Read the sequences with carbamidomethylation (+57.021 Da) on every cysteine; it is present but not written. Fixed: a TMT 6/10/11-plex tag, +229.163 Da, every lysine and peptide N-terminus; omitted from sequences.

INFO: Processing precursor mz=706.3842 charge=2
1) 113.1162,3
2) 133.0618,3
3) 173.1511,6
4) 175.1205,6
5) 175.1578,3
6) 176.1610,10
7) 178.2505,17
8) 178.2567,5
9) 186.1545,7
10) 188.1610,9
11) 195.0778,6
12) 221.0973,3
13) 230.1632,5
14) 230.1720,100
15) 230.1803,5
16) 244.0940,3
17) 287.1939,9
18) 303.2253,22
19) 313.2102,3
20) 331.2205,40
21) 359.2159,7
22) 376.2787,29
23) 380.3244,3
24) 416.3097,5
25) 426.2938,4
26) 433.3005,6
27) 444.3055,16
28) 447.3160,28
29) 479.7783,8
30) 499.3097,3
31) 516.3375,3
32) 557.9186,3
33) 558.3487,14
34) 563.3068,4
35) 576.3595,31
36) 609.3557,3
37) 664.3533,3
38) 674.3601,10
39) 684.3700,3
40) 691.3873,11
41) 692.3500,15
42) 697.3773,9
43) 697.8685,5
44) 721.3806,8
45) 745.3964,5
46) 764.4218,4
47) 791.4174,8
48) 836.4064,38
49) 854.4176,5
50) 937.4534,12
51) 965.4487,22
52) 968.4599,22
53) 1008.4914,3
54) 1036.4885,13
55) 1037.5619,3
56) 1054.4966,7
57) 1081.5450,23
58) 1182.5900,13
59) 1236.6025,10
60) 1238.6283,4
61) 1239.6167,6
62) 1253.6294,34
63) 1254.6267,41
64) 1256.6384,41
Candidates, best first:
#1 TLNM(diox)DEAK [90%]
Calculated mass: 1410.7430 Da | Mass error: +7.7 ppm | Matched intensity: 58% | Bond coverage: 7 of 7 | Source protein: Glutamine--scyllo-inositol transaminase (Dhaf_4493, B8FWJ6) | Location: 109-116 | Species: Desulfitobacterium hafniense | Measured neutral mass: 1410.754 Da
Peak assignments: y1 at 376.2787; y2 at 447.3160; y3 at 576.3595; y4 at 691.3873; y5 at 854.4176; y6 at 968.4599; y7 at 1081.5450; b1 at 331.2205; b2 at 444.3055; b3 at 558.3487; b4 at 721.3806; b5 at 836.4064; b6 at 965.4487; b7 at 1036.4885; y4-17 at 674.3601; b2-18 at 426.2938; a1 at 303.2253; a2 at 416.3097; a6 at 937.4534; a7 at 1008.4914; precursor-18(2+) at 697.3773; precursor-17(2+) at 697.8685; cleaved tag at 230.1720

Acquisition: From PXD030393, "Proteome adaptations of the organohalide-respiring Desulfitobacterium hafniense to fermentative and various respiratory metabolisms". Species of origin: Desulfitobacterium hafniense DCB-2. Recorded for this sample: strain: DCB-2; material: cells; extract: OFF-Gel peptide fraction; fraction: 02. Proteolytic enzyme: trypsin. Mass spectrometer Orbitrap Fusion Lumos, fragmentation HCD.